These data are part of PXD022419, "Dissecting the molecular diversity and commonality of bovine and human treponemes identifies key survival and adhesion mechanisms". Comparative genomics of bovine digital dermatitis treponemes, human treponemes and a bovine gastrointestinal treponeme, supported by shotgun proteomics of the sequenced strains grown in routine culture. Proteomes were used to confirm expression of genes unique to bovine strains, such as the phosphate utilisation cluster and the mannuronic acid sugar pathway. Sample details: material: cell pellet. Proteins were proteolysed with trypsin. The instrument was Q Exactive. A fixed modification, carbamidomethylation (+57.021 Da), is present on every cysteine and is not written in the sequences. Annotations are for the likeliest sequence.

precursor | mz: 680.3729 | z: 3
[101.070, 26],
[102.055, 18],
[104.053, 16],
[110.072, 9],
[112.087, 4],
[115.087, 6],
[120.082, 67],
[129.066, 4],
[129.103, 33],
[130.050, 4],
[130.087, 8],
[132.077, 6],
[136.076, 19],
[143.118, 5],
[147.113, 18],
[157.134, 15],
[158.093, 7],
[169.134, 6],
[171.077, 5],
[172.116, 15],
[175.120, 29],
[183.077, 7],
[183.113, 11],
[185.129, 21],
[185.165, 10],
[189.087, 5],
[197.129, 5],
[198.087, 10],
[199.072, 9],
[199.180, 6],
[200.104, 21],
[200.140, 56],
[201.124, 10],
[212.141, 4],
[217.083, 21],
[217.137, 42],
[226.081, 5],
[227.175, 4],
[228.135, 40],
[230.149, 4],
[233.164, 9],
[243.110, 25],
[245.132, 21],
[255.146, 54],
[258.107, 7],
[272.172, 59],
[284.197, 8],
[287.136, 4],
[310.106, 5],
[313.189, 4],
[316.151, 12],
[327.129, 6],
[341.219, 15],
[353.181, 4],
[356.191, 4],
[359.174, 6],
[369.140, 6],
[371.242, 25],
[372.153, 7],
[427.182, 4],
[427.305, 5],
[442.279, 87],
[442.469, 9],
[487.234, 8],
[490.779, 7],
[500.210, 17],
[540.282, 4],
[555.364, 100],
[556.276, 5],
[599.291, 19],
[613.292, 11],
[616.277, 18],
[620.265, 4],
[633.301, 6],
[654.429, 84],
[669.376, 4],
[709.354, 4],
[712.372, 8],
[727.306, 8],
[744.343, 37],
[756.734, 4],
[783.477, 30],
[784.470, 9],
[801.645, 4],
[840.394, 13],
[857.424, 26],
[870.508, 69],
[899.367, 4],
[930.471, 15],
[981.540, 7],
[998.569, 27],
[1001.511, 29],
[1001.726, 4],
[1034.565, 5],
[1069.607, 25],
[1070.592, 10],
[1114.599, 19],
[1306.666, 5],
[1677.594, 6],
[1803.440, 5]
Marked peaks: 101.070 = immonium Q; 102.055 = immonium E; 104.053 = immonium M; 112.087 = immonium R-NH3; 157.134 = internal LA-CO; 158.093 = y1-NH3; 169.134 = internal VP-CO; 175.120 = y1; 185.129 = internal LA; 189.087 = internal SE-CO; 197.129 = internal VP; 199.072 = internal SE-H2O; 199.180 = internal IL-CO; 200.104 = internal AQ; 200.140 = internal IN-CO; 217.083 = internal SE; 217.137 = a2; 227.175 = internal IL; 228.135 = internal IN; 243.110 = internal NQ; 245.132 = b2; 255.146 = y2-NH3; 258.107 = internal QE; 272.172 = y2; 284.197 = internal VIA; 287.136 = internal AQS; 313.189 = internal LAQ; 316.151 = internal SEV; 356.191 = internal INQ; 359.174 = b3; 371.242 = y3; 372.153 = internal NQE; 442.279 = y4; 487.234 = b4; 490.779 = y9-H2O 2+; 500.210 = internal NQEQ; 555.364 = y5; 616.277 = b5; 654.429 = y6; 727.306 = b6-NH3; 744.343 = b6; 783.477 = y7; 840.394 = b7-NH3; 857.424 = b7; 870.508 = y8; 981.540 = y9-NH3; 998.569 = y9; 1069.607 = y10
Suggested sequence: MINQEQILAQSEVIAVPR 99%
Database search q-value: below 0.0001
Protein: DUF4912 domain-containing protein (FUT82_06125, A0A0B7GQR7)
Residues: 156-173
Neutral mass: 2038.097 Da
Stretches of unproven order: M1-I2